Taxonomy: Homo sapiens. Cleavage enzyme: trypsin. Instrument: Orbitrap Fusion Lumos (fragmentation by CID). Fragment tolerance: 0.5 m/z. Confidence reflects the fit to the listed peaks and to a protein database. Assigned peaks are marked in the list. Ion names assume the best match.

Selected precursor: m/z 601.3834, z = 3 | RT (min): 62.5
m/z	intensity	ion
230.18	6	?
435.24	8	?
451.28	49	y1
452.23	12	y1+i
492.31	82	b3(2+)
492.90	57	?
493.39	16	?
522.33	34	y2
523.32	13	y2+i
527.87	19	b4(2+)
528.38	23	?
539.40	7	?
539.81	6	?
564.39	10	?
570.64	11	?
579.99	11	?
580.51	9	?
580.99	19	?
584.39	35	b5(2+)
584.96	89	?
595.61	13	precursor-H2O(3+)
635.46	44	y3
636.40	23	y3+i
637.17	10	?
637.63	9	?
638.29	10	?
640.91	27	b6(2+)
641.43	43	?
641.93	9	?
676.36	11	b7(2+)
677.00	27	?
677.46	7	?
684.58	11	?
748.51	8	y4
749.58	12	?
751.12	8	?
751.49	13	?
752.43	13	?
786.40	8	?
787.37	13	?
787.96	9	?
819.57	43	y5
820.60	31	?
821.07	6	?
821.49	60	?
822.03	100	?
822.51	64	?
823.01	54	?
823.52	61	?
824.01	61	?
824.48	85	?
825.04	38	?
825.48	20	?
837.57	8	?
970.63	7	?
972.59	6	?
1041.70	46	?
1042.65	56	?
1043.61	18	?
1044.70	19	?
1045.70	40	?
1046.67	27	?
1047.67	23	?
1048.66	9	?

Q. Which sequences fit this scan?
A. (+304.21)-MK(+304.21)DAIIAK(+304.21), 99%

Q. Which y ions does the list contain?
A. y1, y2, y3, y4 and y5.

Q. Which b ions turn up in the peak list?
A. b3, b4, b5, b6 and b7.

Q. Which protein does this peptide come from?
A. Programmed cell death 6-interacting protein (PDCD6IP, Q8WUM4), residues 208 to 215.